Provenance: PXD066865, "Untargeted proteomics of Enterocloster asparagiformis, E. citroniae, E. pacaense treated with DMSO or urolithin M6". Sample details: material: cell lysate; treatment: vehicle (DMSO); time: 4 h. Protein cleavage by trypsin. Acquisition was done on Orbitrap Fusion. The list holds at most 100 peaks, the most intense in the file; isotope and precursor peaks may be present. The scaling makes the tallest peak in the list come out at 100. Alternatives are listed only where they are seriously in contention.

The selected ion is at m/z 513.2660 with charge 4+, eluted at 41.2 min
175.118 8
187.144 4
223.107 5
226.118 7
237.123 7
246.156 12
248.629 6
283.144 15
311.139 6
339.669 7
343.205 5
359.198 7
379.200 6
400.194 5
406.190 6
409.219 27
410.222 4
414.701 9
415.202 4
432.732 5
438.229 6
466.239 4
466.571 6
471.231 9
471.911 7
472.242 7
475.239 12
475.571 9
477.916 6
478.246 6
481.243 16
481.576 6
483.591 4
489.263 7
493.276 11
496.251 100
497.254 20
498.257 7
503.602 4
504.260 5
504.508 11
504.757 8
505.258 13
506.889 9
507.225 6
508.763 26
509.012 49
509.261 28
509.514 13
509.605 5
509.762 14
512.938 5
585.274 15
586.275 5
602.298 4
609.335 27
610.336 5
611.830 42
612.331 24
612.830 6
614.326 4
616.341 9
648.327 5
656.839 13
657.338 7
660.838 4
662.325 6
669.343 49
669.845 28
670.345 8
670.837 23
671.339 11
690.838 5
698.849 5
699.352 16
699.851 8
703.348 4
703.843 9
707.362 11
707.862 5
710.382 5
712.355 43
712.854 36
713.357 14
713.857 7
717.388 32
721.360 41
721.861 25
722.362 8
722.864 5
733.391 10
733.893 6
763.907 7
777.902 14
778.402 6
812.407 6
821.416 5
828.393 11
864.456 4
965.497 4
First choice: ERNANKDTRPSATLSYAR
How sure: high
Mass error: -0.1 ppm | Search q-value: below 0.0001
Peak annotations: 496.251 y4, 669.343 y12^2, 509.012 precursor-17^4, 712.355 b13-18^2, 611.830 y11^2, 721.360 b13^2, 712.854 b13-18^2 iso1, 669.845 y12^2 iso1, 509.261 precursor-17^4 iso1, 409.219 y3, 609.335 y5, 508.763 precursor-18^4, 721.861 b13^2 iso1, 612.331 y11^2 iso1, 670.837 b12^2, 497.254 y4 iso1, 481.243 b13^3, 585.274 b5, 777.902 b14^2, 713.357 b13-18^2 iso2, 509.762 precursor-17^4 iso3, 509.514 precursor-17^4 iso2, 246.156 y2, 671.339 b12^2 iso1, 828.393 b7, 733.391 y13^2, 471.231 b4, 414.701 b7^2, 722.362 b13^2 iso2, 175.118 y1, 670.345 y12^2 iso2, 498.257 y4 iso2, 489.263 y13^3, 713.857 b13-18^2 iso3, 481.576 b13^3 iso1, 662.325 b12-17^2, 778.402 b14^2 iso1, 612.830 y11^2 iso2, 812.407 b15-18^2, 406.190 b7-17^2, 733.893 y13^2 iso1, 248.629 y4^2, 610.336 y5 iso1, 710.382 y6, 722.864 b13^2 iso3, 821.416 b15^2, 400.194 b3, 586.275 b5 iso1, 410.222 y3 iso1, 965.497 y9, 602.298 b16^3, 415.202 b7^2 iso1